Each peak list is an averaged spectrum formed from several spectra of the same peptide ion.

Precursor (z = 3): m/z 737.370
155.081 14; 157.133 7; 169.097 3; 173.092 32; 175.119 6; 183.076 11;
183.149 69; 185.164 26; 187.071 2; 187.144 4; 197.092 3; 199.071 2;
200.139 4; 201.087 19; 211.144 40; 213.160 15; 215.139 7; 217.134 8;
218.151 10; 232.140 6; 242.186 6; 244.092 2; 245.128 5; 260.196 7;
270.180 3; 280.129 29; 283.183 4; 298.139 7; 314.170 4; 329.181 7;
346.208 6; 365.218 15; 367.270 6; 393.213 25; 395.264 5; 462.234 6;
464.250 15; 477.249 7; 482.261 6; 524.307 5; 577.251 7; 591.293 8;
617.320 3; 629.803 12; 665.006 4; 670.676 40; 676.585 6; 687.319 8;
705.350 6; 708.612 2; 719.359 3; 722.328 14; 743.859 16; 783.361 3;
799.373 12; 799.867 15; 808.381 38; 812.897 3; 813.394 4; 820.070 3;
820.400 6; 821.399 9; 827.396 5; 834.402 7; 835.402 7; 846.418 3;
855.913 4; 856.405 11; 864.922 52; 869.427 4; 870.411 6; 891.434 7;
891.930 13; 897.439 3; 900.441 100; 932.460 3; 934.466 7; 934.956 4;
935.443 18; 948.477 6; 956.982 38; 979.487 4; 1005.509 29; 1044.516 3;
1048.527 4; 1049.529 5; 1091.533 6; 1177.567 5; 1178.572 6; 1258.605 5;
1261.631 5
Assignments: 900.441 is y15++; 183.149 is int(PL-CO); 864.922 is y14++; 211.144 is int(PL); 670.676 is y17+++; 956.982 is y16++; 808.381 is y13++; 173.092 is a2; 280.129 is b3-H2O; 1005.509 is y17++; 393.213 is b4-H2O; 201.087 is b2; 743.859 is y12++; 799.867 is y13-NH3++; 464.250 is b5-H2O; 722.328 is y6; 891.930 is y15-NH3++; 629.803 is y10++; 799.373 is y13-H2O++; 856.405 is y14-NH3++; 183.076 is b2-H2O; 218.151 is y2; 821.399 is y7; 687.319 is y11++; 591.293 is y5; 329.181 is y3-NH3; 891.434 is y15-H2O++; 298.139 is b3; 477.249 is y4; 346.208 is y3; 482.261 is b5; 948.477 is y16-NH3++; 395.264 is int(PLAI); 1258.605 is y10; 524.307 is int(PLAIE); 314.170 is int(AIE); 855.913 is y14-H2O++; 200.139 is y2-H2O; 169.097 is int(AP); 932.460 is y8-NH3
Best hit: EAPLAIELDH(cam)DKVMNMQAK
Match confidence: 0.75
Could also be: EAPLAIELDHD(cam)KVMNMQAK [0.15]; EAPLAIELDHDK(cam)VMNMQAK [0.10]
From protein: Large ribosomal subunit protein bL25 (rplY, P68919) | Position in protein: 35-53

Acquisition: Origin (species): Escherichia coli. Fragmentation used: HCD.